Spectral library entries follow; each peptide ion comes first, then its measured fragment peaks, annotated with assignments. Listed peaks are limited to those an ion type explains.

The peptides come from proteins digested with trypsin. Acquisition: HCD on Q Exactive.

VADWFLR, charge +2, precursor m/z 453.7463
120.081 42 "imm. F", 143.118 95 "a2", 159.092 21 "imm. W"
171.113 36 "b2", 175.118 61 "y1", 271.176 20 "y2-17"
274.120 17 "internal DW-28", 286.142 11 "b3", 302.115 20 "internal DW"
373.151 15 "internal ADW", 418.242 16 "y3-17", 435.272 20 "y3"
621.348 100 "y4", 736.374 82 "y5", 807.410 73 "y6"
Reliability: 98%

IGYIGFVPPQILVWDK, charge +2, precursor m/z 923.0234
120.081 20 "imm. F", 129.103 7 "y1-18", 136.076 90 "imm. Y"
147.114 6 "y1", 159.092 5 "imm. W", 221.089 7 "internal GY"
249.159 11 "internal YI-28", 277.150 7 "internal YI", 318.178 9 "internal IGF"
323.171 13 "internal PPQ", 334.176 57 "b3", 391.195 11 "internal GYIG"
436.254 10 "internal PPQI", 448.215 10 "y3", 547.278 7 "y4"
548.308 7 "y9^2+", 660.365 8 "y5", 998.549 9 "y8"
1095.619 100 "y9", 1194.667 11 "y10", 1398.761 16 "y12"
Reliability: 99%